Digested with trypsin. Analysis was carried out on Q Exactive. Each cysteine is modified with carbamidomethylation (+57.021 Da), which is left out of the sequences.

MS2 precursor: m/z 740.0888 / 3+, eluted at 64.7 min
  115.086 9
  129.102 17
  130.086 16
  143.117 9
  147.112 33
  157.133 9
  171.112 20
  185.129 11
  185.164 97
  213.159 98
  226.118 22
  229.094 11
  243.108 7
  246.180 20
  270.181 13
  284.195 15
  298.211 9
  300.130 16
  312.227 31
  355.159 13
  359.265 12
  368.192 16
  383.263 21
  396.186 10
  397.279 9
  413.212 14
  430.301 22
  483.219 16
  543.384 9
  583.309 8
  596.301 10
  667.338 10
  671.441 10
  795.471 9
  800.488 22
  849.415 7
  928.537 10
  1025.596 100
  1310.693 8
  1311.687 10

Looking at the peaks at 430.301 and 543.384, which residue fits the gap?
Measured gap 113.083 versus residue mass 113.084: a match to leucine or isoleucine (L/I).

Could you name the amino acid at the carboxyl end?
K, lysine.

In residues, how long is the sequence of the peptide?
A total of 22 residues.

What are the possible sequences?
IVVALGGNALGNNPQEQLALVK [0.99]

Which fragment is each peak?
129.102 = y1-H2O+ | 130.086 = y1-NH3+ | 143.117 = int(VA-CO) | 147.112 = y1+ | 157.133 = int(AL-CO) | 171.112 = int(VA) | 185.129 = int(AL) | 185.164 = a2+ | 213.159 = b2+ | 226.118 = int(PQ) | 229.094 = int(NN) | 243.108 = int(GNA) | 246.180 = y2+ | 270.181 = int(VVA) | 284.195 = int(VAL) | 298.211 = int(LAL) | 300.130 = int(GGNA) | 312.227 = b3+ | 355.159 = int(PQE) | 359.265 = y3+ | 383.263 = b4+ | 397.279 = int(LALV) | 430.301 = y4+ | 483.219 = int(PQEQ) | 543.384 = y5+ | 596.301 = int(PQEQL) | 667.338 = int(PQEQLA) | 671.441 = y6+ | 795.471 = b9+ | 800.488 = y7+ | 928.537 = y8+ | 1025.596 = y9+ | 1310.693 = y12+ | 1311.687 = y12+ M+1

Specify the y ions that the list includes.
y1, y2, y3, y4, y5, y6, y7, y8, y9 and y12.

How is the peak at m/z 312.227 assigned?
The peak at m/z 312.227 is b3+: the first 3 residues (IVV), charge 1+.

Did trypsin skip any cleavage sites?
No site was missed.